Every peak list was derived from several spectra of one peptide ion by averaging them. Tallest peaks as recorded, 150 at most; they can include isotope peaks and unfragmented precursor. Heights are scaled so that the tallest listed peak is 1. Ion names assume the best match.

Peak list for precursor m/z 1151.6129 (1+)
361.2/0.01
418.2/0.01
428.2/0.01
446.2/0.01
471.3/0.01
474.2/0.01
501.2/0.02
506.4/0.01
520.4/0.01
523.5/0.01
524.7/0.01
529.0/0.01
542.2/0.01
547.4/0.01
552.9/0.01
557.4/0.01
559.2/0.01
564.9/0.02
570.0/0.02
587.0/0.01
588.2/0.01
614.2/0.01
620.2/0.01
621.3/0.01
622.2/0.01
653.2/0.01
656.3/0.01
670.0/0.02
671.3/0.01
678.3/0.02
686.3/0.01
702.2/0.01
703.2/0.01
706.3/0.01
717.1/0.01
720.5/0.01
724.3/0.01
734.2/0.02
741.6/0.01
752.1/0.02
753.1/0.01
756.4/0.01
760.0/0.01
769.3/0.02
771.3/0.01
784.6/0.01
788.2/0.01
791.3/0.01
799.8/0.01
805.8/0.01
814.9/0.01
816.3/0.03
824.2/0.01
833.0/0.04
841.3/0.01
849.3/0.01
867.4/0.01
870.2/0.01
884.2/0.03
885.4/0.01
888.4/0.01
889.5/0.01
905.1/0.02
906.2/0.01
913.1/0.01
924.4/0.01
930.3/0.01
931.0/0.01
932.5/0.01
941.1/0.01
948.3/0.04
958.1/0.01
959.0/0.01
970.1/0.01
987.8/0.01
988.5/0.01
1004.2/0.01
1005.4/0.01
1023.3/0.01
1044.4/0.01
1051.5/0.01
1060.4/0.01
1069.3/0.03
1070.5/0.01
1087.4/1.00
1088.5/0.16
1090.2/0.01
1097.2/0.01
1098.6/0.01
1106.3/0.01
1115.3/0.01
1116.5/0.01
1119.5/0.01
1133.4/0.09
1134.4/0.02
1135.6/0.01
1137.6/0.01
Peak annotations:
mz,ion
734.2,b6
948.3,b8
1133.4,prec-18
Rank 1: FVNILM[+15.9949]VDGK 0.90
Chemical formula: C52H86N12O15S
Monoisotopic mass: 1150.6056 Da
Explained intensity: 7%
Backbone bonds with an ion: 2 of 9
Protein's organism: Escherichia coli
Order not shown by the fragments: F1-M6, V7-D8, G9-K10

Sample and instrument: The sample was sourced from Escherichia coli. The technique used to fragment the peptides was CID. The fragment scans are low resolution (about ±0.5 m/z).